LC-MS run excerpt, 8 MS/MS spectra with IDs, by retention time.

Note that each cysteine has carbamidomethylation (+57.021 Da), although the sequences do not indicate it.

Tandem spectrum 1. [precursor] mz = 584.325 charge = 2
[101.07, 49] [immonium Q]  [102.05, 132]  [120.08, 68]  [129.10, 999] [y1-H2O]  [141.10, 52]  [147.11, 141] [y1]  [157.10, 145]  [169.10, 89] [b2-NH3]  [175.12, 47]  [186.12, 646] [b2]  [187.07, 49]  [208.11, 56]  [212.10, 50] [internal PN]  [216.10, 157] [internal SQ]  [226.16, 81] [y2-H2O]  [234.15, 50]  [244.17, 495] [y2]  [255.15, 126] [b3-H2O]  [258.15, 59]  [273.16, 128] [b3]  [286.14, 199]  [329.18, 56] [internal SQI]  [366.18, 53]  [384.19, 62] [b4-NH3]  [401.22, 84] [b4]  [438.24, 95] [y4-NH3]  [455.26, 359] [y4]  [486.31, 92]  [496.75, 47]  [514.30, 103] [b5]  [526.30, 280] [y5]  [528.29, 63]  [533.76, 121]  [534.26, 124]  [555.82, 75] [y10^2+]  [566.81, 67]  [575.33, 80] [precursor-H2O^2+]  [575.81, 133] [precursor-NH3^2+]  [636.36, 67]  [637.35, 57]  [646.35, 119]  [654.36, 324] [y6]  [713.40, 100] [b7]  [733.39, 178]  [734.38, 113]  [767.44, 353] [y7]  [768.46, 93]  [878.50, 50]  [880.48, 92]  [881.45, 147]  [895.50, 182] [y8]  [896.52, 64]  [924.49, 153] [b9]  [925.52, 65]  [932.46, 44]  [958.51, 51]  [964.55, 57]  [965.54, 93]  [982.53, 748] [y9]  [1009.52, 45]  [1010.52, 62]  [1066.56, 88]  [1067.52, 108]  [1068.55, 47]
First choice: GKSQIQAPNPK - 99%
Formula: C50H86N16O16
Share of listed intensity explained: 67%
Measured neutral mass: 1166.635 Da

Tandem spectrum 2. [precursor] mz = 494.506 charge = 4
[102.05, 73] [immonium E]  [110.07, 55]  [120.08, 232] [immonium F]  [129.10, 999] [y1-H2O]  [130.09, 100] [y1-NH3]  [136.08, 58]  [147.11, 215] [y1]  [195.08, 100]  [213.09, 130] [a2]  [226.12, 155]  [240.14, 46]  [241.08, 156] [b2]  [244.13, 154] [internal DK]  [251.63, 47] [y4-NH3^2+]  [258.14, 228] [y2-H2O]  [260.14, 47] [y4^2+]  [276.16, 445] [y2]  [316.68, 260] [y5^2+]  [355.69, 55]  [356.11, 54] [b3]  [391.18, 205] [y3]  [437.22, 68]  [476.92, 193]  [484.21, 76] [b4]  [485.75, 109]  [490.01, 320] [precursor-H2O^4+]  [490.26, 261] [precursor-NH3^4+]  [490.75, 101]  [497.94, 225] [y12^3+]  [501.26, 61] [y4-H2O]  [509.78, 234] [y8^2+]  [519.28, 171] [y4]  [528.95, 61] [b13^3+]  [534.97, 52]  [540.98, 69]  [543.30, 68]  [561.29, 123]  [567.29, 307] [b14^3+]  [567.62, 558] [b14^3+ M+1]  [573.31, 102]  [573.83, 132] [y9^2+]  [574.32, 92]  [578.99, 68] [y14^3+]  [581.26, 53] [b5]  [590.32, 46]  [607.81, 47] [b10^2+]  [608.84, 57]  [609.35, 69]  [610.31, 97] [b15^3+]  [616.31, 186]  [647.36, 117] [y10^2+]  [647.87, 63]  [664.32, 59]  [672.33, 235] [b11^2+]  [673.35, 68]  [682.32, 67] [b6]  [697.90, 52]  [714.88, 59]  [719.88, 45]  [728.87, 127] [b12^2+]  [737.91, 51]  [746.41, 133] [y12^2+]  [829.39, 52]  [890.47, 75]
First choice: [Gln->pyro-Glu]-QEDKPTFKKEEIKDEK - 99%
Formula: C87H139N21O31
Share of listed intensity explained: 74%
Measured neutral mass: 1973.995 Da

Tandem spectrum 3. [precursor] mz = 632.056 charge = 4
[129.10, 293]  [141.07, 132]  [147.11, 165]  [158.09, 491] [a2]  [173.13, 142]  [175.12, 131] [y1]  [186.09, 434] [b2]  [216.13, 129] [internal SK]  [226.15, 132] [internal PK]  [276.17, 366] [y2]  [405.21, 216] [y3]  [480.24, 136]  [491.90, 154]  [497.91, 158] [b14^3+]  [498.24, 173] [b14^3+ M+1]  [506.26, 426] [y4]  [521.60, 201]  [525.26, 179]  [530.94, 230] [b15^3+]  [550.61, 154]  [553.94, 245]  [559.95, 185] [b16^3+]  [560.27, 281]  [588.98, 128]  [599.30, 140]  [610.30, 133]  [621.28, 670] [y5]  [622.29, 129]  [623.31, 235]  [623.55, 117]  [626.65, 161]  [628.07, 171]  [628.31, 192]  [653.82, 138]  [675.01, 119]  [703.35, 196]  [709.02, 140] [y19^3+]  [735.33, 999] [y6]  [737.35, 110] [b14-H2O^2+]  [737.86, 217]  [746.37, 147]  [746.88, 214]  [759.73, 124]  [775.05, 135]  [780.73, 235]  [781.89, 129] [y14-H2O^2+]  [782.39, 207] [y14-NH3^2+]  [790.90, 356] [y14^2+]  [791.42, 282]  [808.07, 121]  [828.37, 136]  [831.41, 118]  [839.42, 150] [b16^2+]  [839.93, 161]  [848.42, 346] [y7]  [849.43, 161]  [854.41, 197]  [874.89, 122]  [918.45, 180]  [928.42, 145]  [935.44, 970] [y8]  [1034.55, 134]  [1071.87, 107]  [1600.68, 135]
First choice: NASKQDGPM[Oxidation]PKPHSVSLNDTETR - 99%
Formula: C103H169N33O39S
Share of listed intensity explained: 50%
Measured neutral mass: 2524.195 Da

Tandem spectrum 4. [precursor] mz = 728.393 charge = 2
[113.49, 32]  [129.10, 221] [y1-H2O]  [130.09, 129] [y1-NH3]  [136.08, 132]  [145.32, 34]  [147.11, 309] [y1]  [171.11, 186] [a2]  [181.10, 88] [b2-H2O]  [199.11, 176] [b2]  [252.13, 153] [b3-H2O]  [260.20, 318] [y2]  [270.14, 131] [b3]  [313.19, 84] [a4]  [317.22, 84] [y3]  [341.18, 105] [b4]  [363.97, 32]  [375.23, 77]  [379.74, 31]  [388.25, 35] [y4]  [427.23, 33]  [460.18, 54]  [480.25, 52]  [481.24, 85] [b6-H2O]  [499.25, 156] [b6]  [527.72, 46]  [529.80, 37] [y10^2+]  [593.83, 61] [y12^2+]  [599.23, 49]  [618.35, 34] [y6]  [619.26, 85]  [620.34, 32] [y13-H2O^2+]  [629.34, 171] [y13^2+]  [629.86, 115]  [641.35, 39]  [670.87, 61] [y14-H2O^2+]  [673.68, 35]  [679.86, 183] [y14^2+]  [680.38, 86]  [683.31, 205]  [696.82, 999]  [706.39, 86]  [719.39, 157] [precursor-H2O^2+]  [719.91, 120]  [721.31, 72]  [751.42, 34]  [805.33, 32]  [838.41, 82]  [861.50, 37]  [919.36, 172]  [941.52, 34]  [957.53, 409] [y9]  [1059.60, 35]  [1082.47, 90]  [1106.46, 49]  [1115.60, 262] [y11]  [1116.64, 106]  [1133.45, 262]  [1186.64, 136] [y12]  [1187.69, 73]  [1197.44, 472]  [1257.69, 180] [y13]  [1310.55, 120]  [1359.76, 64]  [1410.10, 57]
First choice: PTAAGTPNKETAGLK - 99%
Formula: C62H106N18O22
Share of listed intensity explained: 49%
Measured neutral mass: 1454.771 Da

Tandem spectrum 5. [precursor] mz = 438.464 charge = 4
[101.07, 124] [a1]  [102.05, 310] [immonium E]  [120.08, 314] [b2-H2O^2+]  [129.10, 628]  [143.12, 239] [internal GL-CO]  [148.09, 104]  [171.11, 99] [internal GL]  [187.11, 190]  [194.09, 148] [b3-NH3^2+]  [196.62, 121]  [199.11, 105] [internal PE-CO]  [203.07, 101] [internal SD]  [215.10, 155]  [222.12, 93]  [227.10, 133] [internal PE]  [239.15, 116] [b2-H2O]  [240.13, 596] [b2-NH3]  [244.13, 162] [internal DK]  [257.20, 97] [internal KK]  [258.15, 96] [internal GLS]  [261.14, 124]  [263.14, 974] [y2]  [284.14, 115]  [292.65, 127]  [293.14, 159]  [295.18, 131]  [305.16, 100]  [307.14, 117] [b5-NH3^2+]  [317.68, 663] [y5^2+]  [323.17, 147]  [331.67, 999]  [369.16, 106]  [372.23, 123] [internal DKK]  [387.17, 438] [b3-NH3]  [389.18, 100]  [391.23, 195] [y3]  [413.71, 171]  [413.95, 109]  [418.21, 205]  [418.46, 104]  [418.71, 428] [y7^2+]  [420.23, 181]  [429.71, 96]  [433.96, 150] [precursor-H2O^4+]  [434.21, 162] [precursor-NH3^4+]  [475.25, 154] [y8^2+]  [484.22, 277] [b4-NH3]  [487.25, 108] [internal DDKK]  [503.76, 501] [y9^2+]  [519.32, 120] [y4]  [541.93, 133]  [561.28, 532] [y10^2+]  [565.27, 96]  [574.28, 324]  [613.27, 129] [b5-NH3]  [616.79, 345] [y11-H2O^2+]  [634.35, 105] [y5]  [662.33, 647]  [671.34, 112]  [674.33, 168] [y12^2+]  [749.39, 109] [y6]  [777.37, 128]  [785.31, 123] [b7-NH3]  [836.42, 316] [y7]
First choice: QKM[Oxidation]PEDGLSDDKKPF - 99%
Formula: C75H119N19O27S
Share of listed intensity explained: 61%
Measured neutral mass: 1749.827 Da

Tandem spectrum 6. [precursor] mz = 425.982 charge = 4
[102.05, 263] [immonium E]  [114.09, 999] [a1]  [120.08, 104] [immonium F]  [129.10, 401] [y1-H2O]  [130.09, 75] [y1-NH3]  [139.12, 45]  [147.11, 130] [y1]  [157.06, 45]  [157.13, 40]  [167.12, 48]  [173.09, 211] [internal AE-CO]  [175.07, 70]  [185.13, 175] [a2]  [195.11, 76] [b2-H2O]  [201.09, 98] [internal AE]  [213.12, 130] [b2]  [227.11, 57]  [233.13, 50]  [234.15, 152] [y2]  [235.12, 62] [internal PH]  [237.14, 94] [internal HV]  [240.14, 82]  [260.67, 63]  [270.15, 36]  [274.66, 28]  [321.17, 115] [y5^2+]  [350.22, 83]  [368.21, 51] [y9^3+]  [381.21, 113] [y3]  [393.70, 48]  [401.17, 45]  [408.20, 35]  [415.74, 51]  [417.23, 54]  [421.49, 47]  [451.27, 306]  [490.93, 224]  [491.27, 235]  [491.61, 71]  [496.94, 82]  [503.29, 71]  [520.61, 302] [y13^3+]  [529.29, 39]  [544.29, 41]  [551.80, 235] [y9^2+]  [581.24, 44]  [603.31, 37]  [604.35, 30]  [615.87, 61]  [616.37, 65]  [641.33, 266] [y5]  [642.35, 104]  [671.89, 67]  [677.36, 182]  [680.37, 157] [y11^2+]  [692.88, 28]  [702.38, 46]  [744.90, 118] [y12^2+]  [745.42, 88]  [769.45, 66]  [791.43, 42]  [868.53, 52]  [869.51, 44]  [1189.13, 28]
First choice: [Acetyl]-VAEEKPHVKPYFSK - 99%
Formula: C80H121N19O22
Share of listed intensity explained: 59%
Measured neutral mass: 1699.899 Da

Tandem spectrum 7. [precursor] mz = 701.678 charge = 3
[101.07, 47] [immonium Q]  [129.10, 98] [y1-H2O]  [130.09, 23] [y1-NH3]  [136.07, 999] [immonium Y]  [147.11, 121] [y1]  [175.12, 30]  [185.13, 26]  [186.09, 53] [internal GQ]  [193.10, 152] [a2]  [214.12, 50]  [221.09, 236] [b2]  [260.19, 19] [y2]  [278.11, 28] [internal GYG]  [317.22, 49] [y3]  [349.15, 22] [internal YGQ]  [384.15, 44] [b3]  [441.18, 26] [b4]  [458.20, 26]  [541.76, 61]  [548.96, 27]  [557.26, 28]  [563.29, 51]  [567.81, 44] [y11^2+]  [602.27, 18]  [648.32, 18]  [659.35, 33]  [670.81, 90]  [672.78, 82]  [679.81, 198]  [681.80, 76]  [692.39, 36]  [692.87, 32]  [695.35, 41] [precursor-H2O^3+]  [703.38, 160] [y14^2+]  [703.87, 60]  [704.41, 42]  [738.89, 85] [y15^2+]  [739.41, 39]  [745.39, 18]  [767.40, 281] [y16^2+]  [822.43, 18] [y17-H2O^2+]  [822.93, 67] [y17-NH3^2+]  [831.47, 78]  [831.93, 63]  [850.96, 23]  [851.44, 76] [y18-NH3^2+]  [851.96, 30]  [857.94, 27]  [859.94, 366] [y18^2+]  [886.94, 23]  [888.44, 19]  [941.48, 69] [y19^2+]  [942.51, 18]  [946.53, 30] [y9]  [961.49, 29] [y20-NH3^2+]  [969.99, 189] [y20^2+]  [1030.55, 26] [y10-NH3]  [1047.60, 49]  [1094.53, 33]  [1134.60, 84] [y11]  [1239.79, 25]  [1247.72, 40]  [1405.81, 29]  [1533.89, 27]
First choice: YGYGQGAGTLSTDKGESLGIK with an M+1 precursor - 85%
Formula: C91H144N24O33
Share of listed intensity explained: 70%
Measured neutral mass: 2102.012 Da (M+1 peak)

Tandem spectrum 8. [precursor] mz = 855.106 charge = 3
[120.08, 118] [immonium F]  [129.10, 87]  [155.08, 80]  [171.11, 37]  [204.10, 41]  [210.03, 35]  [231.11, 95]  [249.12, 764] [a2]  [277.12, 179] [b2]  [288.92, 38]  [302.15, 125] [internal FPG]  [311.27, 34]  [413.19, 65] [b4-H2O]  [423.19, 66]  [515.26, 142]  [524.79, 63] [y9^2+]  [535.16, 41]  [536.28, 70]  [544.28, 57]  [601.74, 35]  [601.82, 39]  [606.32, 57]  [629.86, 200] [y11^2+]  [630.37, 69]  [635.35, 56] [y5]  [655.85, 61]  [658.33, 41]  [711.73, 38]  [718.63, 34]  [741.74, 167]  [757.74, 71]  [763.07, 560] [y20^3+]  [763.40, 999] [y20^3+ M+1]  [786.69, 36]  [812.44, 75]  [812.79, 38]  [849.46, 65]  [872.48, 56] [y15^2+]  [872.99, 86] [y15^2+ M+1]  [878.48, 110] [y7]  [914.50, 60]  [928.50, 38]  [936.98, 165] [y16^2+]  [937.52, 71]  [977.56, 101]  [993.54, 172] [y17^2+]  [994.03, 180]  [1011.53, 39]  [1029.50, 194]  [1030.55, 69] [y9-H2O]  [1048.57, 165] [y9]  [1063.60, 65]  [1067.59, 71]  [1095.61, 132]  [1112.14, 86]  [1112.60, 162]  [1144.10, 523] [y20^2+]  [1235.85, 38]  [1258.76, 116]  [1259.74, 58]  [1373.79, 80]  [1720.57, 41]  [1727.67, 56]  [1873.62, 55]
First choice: EFPGFLENQKDPLAVDKIM[Oxidation]KDL - 90%
Formula: C116H183N27O36S
Share of listed intensity explained: 58%
Measured neutral mass: 2562.296 Da

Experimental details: Sample: Homo sapiens. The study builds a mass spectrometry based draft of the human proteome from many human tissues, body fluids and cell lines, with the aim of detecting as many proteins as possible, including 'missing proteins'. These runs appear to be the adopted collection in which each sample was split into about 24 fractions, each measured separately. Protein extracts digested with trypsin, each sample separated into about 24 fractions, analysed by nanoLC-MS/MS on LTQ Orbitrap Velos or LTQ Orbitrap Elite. Fragmentation: HCD.